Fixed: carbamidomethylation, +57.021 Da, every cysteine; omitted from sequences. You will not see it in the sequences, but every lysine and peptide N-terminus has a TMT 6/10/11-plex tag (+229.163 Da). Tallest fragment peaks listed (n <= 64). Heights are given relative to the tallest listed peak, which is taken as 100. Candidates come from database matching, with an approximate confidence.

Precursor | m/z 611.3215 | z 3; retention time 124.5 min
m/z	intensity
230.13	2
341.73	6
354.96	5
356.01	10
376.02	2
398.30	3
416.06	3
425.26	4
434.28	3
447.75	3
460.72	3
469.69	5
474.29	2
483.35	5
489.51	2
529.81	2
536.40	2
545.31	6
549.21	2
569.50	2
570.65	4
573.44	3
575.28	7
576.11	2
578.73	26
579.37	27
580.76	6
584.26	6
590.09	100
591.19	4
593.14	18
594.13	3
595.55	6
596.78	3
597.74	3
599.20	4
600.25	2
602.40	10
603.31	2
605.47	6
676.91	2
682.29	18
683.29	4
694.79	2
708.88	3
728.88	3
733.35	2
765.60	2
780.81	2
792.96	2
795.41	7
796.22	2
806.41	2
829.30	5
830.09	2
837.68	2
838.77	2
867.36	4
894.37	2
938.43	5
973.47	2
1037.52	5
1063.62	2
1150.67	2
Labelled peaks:
m/z 545.31: y_4
m/z 682.29: y_5
m/z 795.41: y_6
m/z 447.75: y_7(2+)
m/z 483.35: y_8(2+)
m/z 867.36: b_5
m/z 938.43: b_6
m/z 469.69: b_6(2+)
m/z 1037.52: b_7
m/z 1150.67: b_8
m/z 708.88: b_10(2+)
m/z 590.09: y_10-17(2+)
m/z 460.72: b_6-18(2+)
m/z 683.29: y_5 isotope
m/z 796.22: y_6 isotope
Hits:
1) M(+15.99)PYTEAVIHEIQR [almost certain]
PTMs: oxidation on M1 | Chemical formula: C78[13C]4H131N20[15N]O24S | Precursor mass error: -4.1 ppm | Explained intensity: 43% | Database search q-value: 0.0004 | Stretches of unproven order: M1-E5, I11-R13

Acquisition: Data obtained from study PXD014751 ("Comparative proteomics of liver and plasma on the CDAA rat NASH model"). This sample is of Rattus norvegicus origin. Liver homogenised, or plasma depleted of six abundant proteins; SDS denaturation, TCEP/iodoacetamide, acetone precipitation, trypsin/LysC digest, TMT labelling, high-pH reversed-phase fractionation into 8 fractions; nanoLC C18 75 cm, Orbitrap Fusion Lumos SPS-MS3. The sample: strain: Han Wistar (RjHan:WI); time: 12 weeks on diet; diet: CDAA and CSAA animals mixed in one TMT plex. Enzymatic digestion was performed using trypsin. For these measurements the instrument was Orbitrap Fusion Lumos and fragmentation was done by CID. MS2 resolution: low (0.5 m/z tolerance).